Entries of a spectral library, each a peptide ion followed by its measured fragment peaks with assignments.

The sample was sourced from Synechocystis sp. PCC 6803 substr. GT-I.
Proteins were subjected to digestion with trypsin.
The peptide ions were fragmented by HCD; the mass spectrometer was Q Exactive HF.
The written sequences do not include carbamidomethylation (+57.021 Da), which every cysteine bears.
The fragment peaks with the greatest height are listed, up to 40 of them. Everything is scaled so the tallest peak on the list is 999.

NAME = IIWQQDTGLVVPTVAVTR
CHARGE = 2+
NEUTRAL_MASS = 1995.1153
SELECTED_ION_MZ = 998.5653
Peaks
157.134(96)
159.092(304) (imm. W)
175.119(91) (y1)
185.128(82)
199.181(93) (a2)
200.103(84)
204.113(86)
227.175(89) (b2)
276.167(64) (y2)
298.118(105)
303.177(490)
315.146(285) (WQ internal)
413.255(65) (b3)
418.204(70)
443.206(77) (WQQ internal)
446.272(137) (y4)
489.242(86)
541.313(72) (b4)
558.231(88) (WQQD internal)
560.279(129)
707.346(141)
743.441(999) (y7)
783.436(66) (y15-H2O^2+)
783.938(71) (y15-H2O^2+ M+1)
821.390(180)
842.509(529) (y8)
936.418(83)
941.577(451) (y9)
942.469(61) (b8)
993.438(299)
1054.661(139) (y10)
1111.683(371) (y11)
1121.499(90)
1212.732(301) (y12)
1222.546(125)
1327.760(365) (y13)
1438.797(80) (y14-NH3)
1455.817(321) (y14)
1583.876(89) (y15)
1813.817(74)
Match probability: 99%

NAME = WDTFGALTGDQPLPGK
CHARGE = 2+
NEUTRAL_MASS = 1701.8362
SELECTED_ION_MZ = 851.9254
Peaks
120.081(79) (imm. F)
130.065(101)
147.113(92) (y1)
159.092(257) (imm. W)
187.144(91) (LT-CO internal)
204.134(114) (y2)
212.103(81)
215.139(80) (LT internal)
221.129(82)
285.087(117)
301.187(999) (y3)
302.114(266) (b2)
359.138(85)
385.151(104) (b3-H2O)
403.161(237) (b3)
417.220(247)
474.166(114)
511.324(240) (y5)
516.289(115)
603.209(166)
614.240(74)
622.356(97) (y6-NH3)
712.410(661)
714.353(150)
811.432(230) (y8)
816.438(140)
825.496(119)
832.453(84)
912.480(373) (y9)
956.553(76)
1016.554(102)
1025.563(278) (y10)
1027.587(82)
1069.565(126)
1096.599(114) (y11)
1153.622(387) (y12)
1246.629(75)
1247.631(88)
1300.692(147) (y13)
1401.739(73) (y14)
Match probability: 99%

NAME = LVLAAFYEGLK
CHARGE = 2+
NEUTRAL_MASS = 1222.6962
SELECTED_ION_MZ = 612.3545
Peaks
86.097(999) (imm. L/I)
89.060(176)
102.055(49) (imm. E)
102.068(74)
120.081(290) (imm. F)
129.102(51) (y1-H2O)
133.086(122)
136.076(61) (imm. Y)
143.118(122) (GL-CO internal)
147.113(82) (y1)
157.134(111) (LA-CO internal)
171.113(117) (GL internal)
173.129(59)
175.119(87)
185.129(142) (LA internal)
185.165(936) (a2)
211.010(155)
213.160(657) (b2)
219.149(52)
233.165(246)
242.150(117)
256.166(63) (LAA internal)
261.160(146)
284.197(69) (VLA internal)
317.218(143) (y3)
326.244(117) (b3)
446.261(87) (y4)
609.324(140) (y5)
694.389(121)
717.378(69)
719.349(66)
756.393(170) (y6)
816.446(65)
827.430(345) (y7)
848.392(55)
862.479(67)
898.467(385) (y8)
906.487(49)
963.515(120)
1011.551(524) (y9)
Match probability: 99%

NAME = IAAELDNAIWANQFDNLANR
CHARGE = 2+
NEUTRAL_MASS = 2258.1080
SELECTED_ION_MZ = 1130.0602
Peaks
175.119(72) (y1)
185.129(99) (b2)
201.087(59) (AE internal)
209.489(94)
256.166(75) (b3)
272.123(63) (AAE internal)
289.162(96) (y2)
360.199(163) (y3)
385.208(170) (b4)
414.198(87) (LDNA internal)
473.283(67) (y4)
500.235(60)
543.240(53)
587.326(242) (y5)
597.252(51)
613.319(50) (b6)
614.276(69)
668.288(74)
682.342(48)
685.315(117)
702.354(107) (y6)
710.334(89) (b7-NH3)
727.364(65) (b7)
753.380(47)
781.375(142) (b8-NH3)
798.399(241) (b8)
849.422(128) (y7)
911.484(85) (b9)
977.478(112) (y8)
1091.524(322) (y9)
1111.692(70)
1162.560(548) (y10)
1284.565(54)
1331.613(97) (y11-NH3)
1348.641(999) (y11)
1461.725(333) (y12)
1532.763(137) (y13)
1646.804(109) (y14)
1761.838(158) (y15)
1874.922(67) (y16)
Match probability: 99%

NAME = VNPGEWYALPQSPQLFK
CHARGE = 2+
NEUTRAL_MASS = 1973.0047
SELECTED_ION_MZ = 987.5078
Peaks
147.113(72) (y1)
212.103(91) (NP internal)
214.119(50) (b2)
215.139(64)
244.165(93)
284.124(250) (PGE internal)
298.176(50)
325.187(65)
331.198(80)
440.251(54)
442.209(66)
470.204(112) (PGEW internal)
572.349(54)
632.377(171) (y5)
633.268(76) (PGEWY internal)
651.347(49) (PQSPQL internal)
704.303(125) (PGEWYA internal)
719.410(94) (y6)
789.395(67)
817.387(153)
818.405(59)
875.430(169)
880.955(114) (y15^2+)
917.413(49) (b8)
944.520(999) (y8)
946.454(84)
963.479(135)
1047.515(115)
1057.605(195) (y9)
1128.643(255) (y10)
1136.564(82)
1289.641(54)
1290.648(60)
1291.706(210) (y11)
1306.668(138)
1388.714(50)
1400.716(57)
1401.713(266)
1405.733(88)
1477.786(124) (y12)
Match probability: 99%